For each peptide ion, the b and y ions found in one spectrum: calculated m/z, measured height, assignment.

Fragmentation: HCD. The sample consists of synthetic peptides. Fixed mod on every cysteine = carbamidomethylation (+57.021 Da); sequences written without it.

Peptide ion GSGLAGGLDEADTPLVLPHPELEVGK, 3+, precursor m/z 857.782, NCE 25
peak(145.061, 14) "b2"; peak(147.113, 14) "y1"; peak(202.082, 70) "b3"; peak(204.134, 65) "y2"; peak(303.203, 70) "y3";
peak(315.166, 196) "b4"; peak(386.203, 316) "b5"; peak(432.245, 19) "y4"; peak(443.225, 94) "b6"; peak(454.745, 29) "y8(2+)";
peak(500.246, 60) "b7"; peak(503.272, 197) "y9(2+)"; peak(545.329, 12) "y5"; peak(559.814, 168) "y10(2+)"; peak(609.348, 35) "y11(2+)";
peak(613.330, 111) "b8"; peak(665.890, 6) "y12(2+)"; peak(714.417, 230) "y13(2+)"; peak(728.357, 82) "b9"; peak(764.940, 176) "y14(2+)";
peak(771.425, 167) "y7"; peak(822.454, 191) "y15(2+)"; peak(857.400, 30) "b10"; peak(857.972, 300) "y16(2+)"; peak(900.960, 17) "b19(2+)";
peak(908.484, 34) "y8"; peak(922.494, 202) "y17(2+)"; peak(928.437, 32) "b11"; peak(980.007, 558) "y18(2+)"; peak(1005.536, 516) "y9";
peak(1036.549, 186) "y19(2+)"; peak(1043.464, 49) "b12"; peak(1065.060, 321) "y20(2+)"; peak(1070.550, 7) "b22(2+)"; peak(1093.571, 999) "y21(2+)";
peak(1118.620, 213) "y10"; peak(1129.089, 578) "y22(2+)"; peak(1135.071, 22) "b23(2+)"; peak(1144.512, 63) "b13"; peak(1184.605, 15) "b24(2+)";
peak(1185.631, 23) "y23(2+)"; peak(1213.116, 6) "b25(2+)"; peak(1214.142, 20) "y24(2+)"; peak(1217.689, 47) "y11"; peak(1330.773, 10) "y12";
peak(1354.649, 57) "b15"; peak(1427.826, 111) "y13"; peak(1453.717, 37) "b16"; peak(1528.873, 32) "y14"; peak(1566.801, 28) "b17";
peak(1643.900, 16) "y15"

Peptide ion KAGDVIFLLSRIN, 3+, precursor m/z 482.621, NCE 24
peak(133.061, 95) "y1"; peak(245.143, 3) "y4(2+)"; peak(246.145, 38) "y2"; peak(292.674, 40) "b6(2+)"; peak(301.685, 157) "y5(2+)";
peak(358.227, 108) "y6(2+)"; peak(366.208, 136) "b7(2+)"; peak(372.188, 25) "b4"; peak(402.246, 90) "y3"; peak(422.750, 115) "b8(2+)";
peak(431.761, 109) "y7(2+)"; peak(471.256, 308) "b5"; peak(479.292, 27) "b9(2+)"; peak(489.278, 806) "y4"; peak(522.808, 12) "b10(2+)";
peak(584.340, 686) "b6"; peak(600.859, 159) "b11(2+)"; peak(602.362, 999) "y5"; peak(657.401, 152) "b12(2+)"; peak(715.446, 335) "y6";
peak(731.409, 670) "b7"; peak(844.493, 308) "b8"; peak(862.515, 163) "y7"; peak(957.577, 7) "b9"

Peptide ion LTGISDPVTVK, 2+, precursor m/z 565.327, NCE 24
peak(147.113, 43) "y1"; peak(215.139, 547) "b2"; peak(246.181, 20) "y2"; peak(272.160, 141) "b3"; peak(347.229, 47) "y3";
peak(373.208, 4) "y7(2+)"; peak(385.245, 116) "b4"; peak(429.750, 20) "y8(2+)"; peak(446.297, 4) "y4"; peak(458.261, 21) "y9(2+)";
peak(472.277, 17) "b5"; peak(508.785, 207) "y10(2+)"; peak(543.350, 272) "y5"; peak(587.304, 25) "b6"; peak(658.377, 118) "y6";
peak(745.409, 762) "y7"; peak(783.425, 9) "b8"; peak(858.493, 78) "y8"; peak(884.472, 6) "b9"; peak(915.515, 999) "y9";
peak(983.541, 6) "b10"; peak(1016.562, 156) "y10"

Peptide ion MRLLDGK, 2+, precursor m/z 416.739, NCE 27
peak(147.113, 81) "y1"; peak(204.134, 746) "y2"; peak(288.149, 39) "b2"; peak(319.161, 36) "y3"; peak(343.686, 5) "b6(2+)";
peak(351.219, 6) "y6(2+)"; peak(401.233, 26) "b3"; peak(432.245, 9) "y4"; peak(514.317, 78) "b4"; peak(545.329, 30) "y5";
peak(629.344, 999) "b5"; peak(686.365, 152) "b6"; peak(701.430, 9) "y6"

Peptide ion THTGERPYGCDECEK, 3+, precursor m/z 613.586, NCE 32
peak(147.113, 87) "y1"; peak(239.114, 636) "b2"; peak(276.155, 43) "y2"; peak(340.162, 61) "b3"; peak(341.667, 15) "b6(2+)";
peak(397.183, 3) "b4"; peak(436.186, 63) "y3"; peak(471.725, 2) "b8(2+)"; peak(500.236, 3) "b9(2+)"; peak(526.226, 3) "b5";
peak(565.229, 90) "y4"; peak(579.216, 15) "y9(2+)"; peak(637.765, 34) "b11(2+)"; peak(657.266, 32) "y10(2+)"; peak(680.256, 16) "y5";
peak(682.327, 6) "b6"; peak(702.286, 33) "b12(2+)"; peak(721.787, 18) "y11(2+)"; peak(750.298, 313) "y12(2+)"; peak(782.301, 19) "b13(2+)";
peak(800.822, 999) "y13(2+)"; peak(840.286, 11) "y6"; peak(846.823, 14) "b14(2+)"; peak(869.351, 12) "y14(2+)"; peak(897.308, 30) "y7";
peak(942.443, 3) "b8"; peak(1060.371, 6) "y8"; peak(1157.424, 37) "y9"; peak(1274.522, 2) "b11"; peak(1403.564, 3) "b12"

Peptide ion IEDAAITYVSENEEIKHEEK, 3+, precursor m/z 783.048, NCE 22
peak(243.134, 580) "b2"; peak(276.155, 18) "y2"; peak(358.161, 129) "b3"; peak(429.198, 106) "b4"; peak(500.235, 196) "b5";
peak(542.257, 17) "y4"; peak(613.319, 131) "b6"; peak(642.807, 18) "y10(2+)"; peak(686.323, 52) "y11(2+)"; peak(714.367, 36) "b7";
peak(735.857, 86) "y12(2+)"; peak(817.389, 167) "y13(2+)"; peak(867.913, 487) "y14(2+)"; peak(924.455, 370) "y15(2+)"; peak(959.973, 292) "y16(2+)";
peak(995.492, 128) "y17(2+)"; peak(1053.005, 999) "y18(2+)"; peak(1117.527, 203) "y19(2+)"

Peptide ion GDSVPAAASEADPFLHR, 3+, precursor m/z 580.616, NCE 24
peak(173.056, 21) "b2"; peak(175.119, 8) "y1"; peak(260.088, 62) "b3"; peak(312.178, 13) "y2"; peak(335.195, 20) "y5(2+)";
peak(359.156, 31) "b4"; peak(392.709, 4) "y6(2+)"; peak(425.262, 3) "y3"; peak(428.227, 1) "y7(2+)"; peak(492.749, 2) "y8(2+)";
peak(527.246, 11) "b6"; peak(536.265, 6) "y9(2+)"; peak(571.783, 10) "y10(2+)"; peak(572.330, 2) "y4"; peak(598.283, 8) "b7";
peak(607.302, 32) "y11(2+)"; peak(642.820, 22) "y12(2+)"; peak(669.383, 71) "y5"; peak(691.347, 999) "y13(2+)"; peak(740.881, 26) "y14(2+)";
peak(784.397, 65) "y15(2+)"; peak(784.410, 65) "y6"; peak(855.447, 17) "y7"; peak(984.490, 12) "y8"; peak(1071.522, 25) "y9";
peak(1142.559, 12) "y10"; peak(1213.596, 11) "y11"; peak(1284.633, 2) "y12"

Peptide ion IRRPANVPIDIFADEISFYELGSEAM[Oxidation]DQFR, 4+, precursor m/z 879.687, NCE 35
peak(175.119, 282) "y1"; peak(175.120, 282) "b4(3+)"; peak(283.140, 136) "y4(2+)"; peak(322.187, 122) "y2"; peak(392.176, 27) "y6(2+)";
peak(426.294, 43) "b3"; peak(450.246, 366) "y3"; peak(565.273, 203) "y4"; peak(566.833, 985) "b10(2+)"; peak(623.375, 284) "b11(2+)";
peak(696.909, 296) "b12(2+)"; peak(712.308, 100) "y5"; peak(732.428, 215) "b13(2+)"; peak(783.345, 230) "y6"; peak(789.941, 999) "b14(2+)";
peak(807.495, 37) "b7"; peak(854.462, 742) "b15(2+)"; peak(911.005, 128) "b16(2+)"; peak(912.388, 51) "y7"; peak(954.521, 285) "b17(2+)";
peak(999.420, 116) "y8"; peak(1028.055, 231) "b18(2+)"; peak(1056.442, 300) "y9"; peak(1065.520, 33) "b28(3+)"; peak(1109.586, 106) "b19(2+)";
peak(1132.659, 96) "b10"; peak(1169.526, 106) "y10"; peak(1174.108, 186) "b20(2+)"

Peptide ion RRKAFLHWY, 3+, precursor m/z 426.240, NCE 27
peak(157.108, 4) "b2(2+)"; peak(182.081, 62) "y1"; peak(221.156, 5) "b3(2+)"; peak(313.210, 4) "b2"; peak(330.209, 5) "b5(2+)";
peak(368.160, 49) "y2"; peak(386.751, 24) "b6(2+)"; peak(455.280, 999) "b7(2+)"; peak(505.219, 5) "y3"; peak(512.342, 2) "b4";
peak(548.320, 55) "b8(2+)"; peak(772.494, 15) "b6"; peak(909.553, 2) "b7"

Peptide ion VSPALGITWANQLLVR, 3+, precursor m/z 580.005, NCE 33
peak(175.119, 440) "y1"; peak(187.108, 328) "b2"; peak(274.187, 343) "y2"; peak(355.198, 92) "b4"; peak(387.271, 512) "y3";
peak(468.282, 84) "b5"; peak(500.355, 583) "y4"; peak(525.303, 127) "b6"; peak(628.414, 346) "y5"; peak(638.387, 104) "b7";
peak(739.435, 199) "b8"; peak(742.457, 999) "y6"; peak(776.454, 62) "y14(2+)"; peak(813.494, 847) "y7"; peak(819.970, 39) "y15(2+)";
peak(999.573, 323) "y8"; peak(1100.621, 281) "y9"; peak(1270.727, 75) "y11"

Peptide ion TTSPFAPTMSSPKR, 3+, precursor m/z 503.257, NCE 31
peak(175.119, 91) "y1"; peak(200.637, 25) "y3(2+)"; peak(203.103, 282) "b2"; peak(287.669, 38) "y5(2+)"; peak(303.214, 30) "y2";
peak(353.189, 19) "y6(2+)"; peak(400.267, 102) "y3"; peak(403.713, 117) "y7(2+)"; peak(452.239, 930) "y8(2+)"; peak(487.299, 113) "y4";
peak(487.758, 562) "y9(2+)"; peak(561.292, 222) "y10(2+)"; peak(574.331, 330) "y5"; peak(609.819, 511) "y11(2+)"; peak(653.335, 315) "y12(2+)";
peak(705.371, 210) "y6"; peak(806.419, 188) "y7"; peak(903.472, 999) "y8"; peak(974.509, 277) "y9"; peak(1121.577, 110) "y10"

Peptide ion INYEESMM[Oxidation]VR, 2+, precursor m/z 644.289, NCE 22
peak(175.119, 112) "y1"; peak(228.134, 940) "b2"; peak(274.187, 75) "y2"; peak(391.198, 262) "b3"; peak(421.223, 112) "y3";
peak(449.194, 9) "y7(2+)"; peak(520.240, 141) "b4"; peak(530.726, 304) "y8(2+)"; peak(552.263, 146) "y4"; peak(587.747, 216) "y9(2+)";
peak(639.295, 475) "y5"; peak(649.283, 87) "b5"; peak(736.315, 20) "b6"; peak(768.338, 694) "y6"; peak(867.355, 10) "b7";
peak(897.380, 574) "y7"; peak(1014.391, 18) "b8"; peak(1060.444, 999) "y8"; peak(1113.459, 21) "b9"; peak(1174.487, 171) "y9"